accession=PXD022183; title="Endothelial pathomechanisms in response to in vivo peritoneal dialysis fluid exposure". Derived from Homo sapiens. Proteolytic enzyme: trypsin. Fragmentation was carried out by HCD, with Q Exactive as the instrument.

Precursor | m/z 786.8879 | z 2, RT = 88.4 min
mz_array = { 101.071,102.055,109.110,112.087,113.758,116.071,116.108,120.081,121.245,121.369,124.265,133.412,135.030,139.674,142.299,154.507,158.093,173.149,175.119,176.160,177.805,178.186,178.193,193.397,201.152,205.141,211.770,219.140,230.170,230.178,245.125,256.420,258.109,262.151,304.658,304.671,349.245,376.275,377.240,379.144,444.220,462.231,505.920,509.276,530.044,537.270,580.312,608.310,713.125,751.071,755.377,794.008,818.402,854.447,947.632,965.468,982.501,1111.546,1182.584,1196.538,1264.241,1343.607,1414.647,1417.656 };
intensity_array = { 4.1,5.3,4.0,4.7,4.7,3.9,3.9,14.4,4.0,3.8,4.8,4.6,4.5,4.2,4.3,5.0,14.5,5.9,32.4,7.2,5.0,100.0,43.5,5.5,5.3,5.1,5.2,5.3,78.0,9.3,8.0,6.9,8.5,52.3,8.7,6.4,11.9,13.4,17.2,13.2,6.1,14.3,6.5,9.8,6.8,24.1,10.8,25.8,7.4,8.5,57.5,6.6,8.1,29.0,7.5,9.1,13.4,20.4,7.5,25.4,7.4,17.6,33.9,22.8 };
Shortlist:
1. [TMT6plex]-FC[Carbamidomethyl]AFVQEAESR | 99%
Calculated monoisotopic mass: 1571.7605 Da
Precursor mass error: +0.5 ppm
Protein match: Rho guanine nucleotide exchange factor 1 (ARHGEF1, Q92888)
Protein positions: 536-546
Neutral mass: 1571.761 Da
Order not shown by the fragments: none
Fragment ions:
101.071 → immonium Q
102.055 → immonium E
112.087 → immonium R-17
120.081 → immonium F
158.093 → y1-17
175.119 → y1
230.170 → whole tag
245.125 → y2-17
258.109 → internal QE
262.151 → y2
349.245 → a1
377.240 → b1
379.144 → internal C[Carbamidomethyl]AF
444.220 → y4-18
462.231 → y4
509.276 → a2
537.270 → b2
580.312 → a3
608.310 → b3
755.377 → b4
818.402 → y7
854.447 → b5
965.468 → y8
982.501 → b6
1111.546 → b7
1182.584 → b8
1196.538 → y10